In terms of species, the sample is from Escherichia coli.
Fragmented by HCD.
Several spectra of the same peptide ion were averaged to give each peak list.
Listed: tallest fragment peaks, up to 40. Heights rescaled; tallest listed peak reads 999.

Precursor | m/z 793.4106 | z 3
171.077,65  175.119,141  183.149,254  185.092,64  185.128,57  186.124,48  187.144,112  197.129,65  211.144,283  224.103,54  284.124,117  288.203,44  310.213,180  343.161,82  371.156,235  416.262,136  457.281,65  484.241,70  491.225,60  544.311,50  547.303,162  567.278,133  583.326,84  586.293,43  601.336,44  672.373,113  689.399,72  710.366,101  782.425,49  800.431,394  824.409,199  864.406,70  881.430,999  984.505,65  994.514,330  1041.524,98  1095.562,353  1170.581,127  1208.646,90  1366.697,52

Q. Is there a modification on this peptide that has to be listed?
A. Nope.

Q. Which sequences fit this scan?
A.
1. PIVFSGAQPSGELTIGNYMGALR (prob. 0.99)

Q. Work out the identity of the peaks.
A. 881.430 = y(8); 800.431 = b(8); 1095.562 = y(10); 994.514 = y(9); 211.144 = b(2); 183.149 = a(2); 371.156 = internal PSGE; 824.409 = y(7); 310.213 = b(3); 547.303 = y(5); 175.119 = y(1); 416.262 = y(4); 1170.581 = b(12); 672.373 = b(7); 710.366 = y(6); 1208.646 = y(11); 583.326 = b(6)-H2O; 484.241 = internal PSGEL; 864.406 = y(8)-NH3; 457.281 = b(4); 185.092 = internal PS; 185.128 = internal AL; 1366.697 = b(14)-H2O; 544.311 = b(5); 782.425 = b(8)-H2O; 601.336 = b(6); 288.203 = y(2)

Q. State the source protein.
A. Tryptophan--tRNA ligase (trpS, P00954), residues 4 to 26.

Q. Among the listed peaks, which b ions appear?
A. b2, b3, b4, b5, b6, b7, b8 and b12.

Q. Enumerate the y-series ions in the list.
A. y1, y2, y4, y5, y6, y7, y8, y9, y10 and y11.